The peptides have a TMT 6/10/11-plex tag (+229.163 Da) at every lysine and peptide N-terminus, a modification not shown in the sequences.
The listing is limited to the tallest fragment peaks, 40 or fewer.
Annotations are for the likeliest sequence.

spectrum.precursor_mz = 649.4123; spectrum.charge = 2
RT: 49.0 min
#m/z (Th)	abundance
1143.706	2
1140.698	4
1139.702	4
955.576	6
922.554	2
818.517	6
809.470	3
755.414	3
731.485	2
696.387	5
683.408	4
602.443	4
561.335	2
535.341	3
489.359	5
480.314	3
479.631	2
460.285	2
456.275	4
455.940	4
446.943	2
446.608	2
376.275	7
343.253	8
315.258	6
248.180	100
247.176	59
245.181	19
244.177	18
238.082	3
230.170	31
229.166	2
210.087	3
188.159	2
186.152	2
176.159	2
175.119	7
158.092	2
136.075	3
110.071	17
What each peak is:
m/z 376.275: y1 +K
m/z 489.359: y2 +L
m/z 602.443: y3 +I
m/z 731.485: y4 +E
m/z 818.517: y5 +S
m/z 955.576: y6 +H
m/z 343.253: b1 +I
m/z 480.314: b2 +H
m/z 696.387: b4 +SE
m/z 809.470: b5 +I
m/z 922.554: b6 +L
m/z 315.258: a1
m/z 110.071: imm(H)
m/z 230.170: whole tag
Potential peptides:
1. IHSEILK, probability 0.99
Mods: only the fixed ones
Formula: C54[13C]8H106N12[15N]2O15
Mass error: -5.4 ppm
Cleavages seen: 6 of 6

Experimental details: The sample was obtained from Equus caballus. Recorded for this sample: strain: Thoroughbred; material: gluteus medius muscle; mixed groups: 5 RER-susceptible and 5 control horses in one TMT11 multiplex. The protease here was trypsin. MS used: Q Exactive HF.